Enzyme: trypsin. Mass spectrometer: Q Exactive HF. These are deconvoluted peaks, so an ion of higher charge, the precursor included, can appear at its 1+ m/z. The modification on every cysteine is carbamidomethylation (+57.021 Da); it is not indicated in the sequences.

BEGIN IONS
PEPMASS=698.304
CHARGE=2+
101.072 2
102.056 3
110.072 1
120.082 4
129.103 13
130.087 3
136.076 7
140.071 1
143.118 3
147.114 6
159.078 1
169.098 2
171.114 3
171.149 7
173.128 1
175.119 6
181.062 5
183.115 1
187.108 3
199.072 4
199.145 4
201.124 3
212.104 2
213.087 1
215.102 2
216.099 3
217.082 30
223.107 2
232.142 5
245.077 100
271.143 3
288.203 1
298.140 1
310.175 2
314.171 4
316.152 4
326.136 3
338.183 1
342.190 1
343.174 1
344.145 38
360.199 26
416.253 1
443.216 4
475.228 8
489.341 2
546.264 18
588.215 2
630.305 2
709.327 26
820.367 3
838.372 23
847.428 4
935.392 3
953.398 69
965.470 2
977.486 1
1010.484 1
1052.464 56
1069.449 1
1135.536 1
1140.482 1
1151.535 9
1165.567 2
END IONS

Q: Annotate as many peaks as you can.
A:
  245.077 b2
  953.398 y8
  1052.464 y9
  344.145 b3
  217.082 a2
  360.199 y3
  709.327 y6
  838.372 y7
  546.264 y5
  1151.535 y10
  475.228 y4
  171.149 int VV-CO
  136.076 Y immonium
  175.119 y1
  232.142 y2
  443.216 b4
  316.152 a3
  314.171 int VVD
  199.145 int VV
  326.136 b3-H2O
  935.392 y8-H2O
  820.367 y7-H2O
  102.056 E immonium
  187.108 int VD-CO
  215.102 int VD
  101.072 Q immonium
  343.174 y3-NH3
  342.190 y3-H2O

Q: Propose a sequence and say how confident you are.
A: DEVVDEYADQGR [0.99]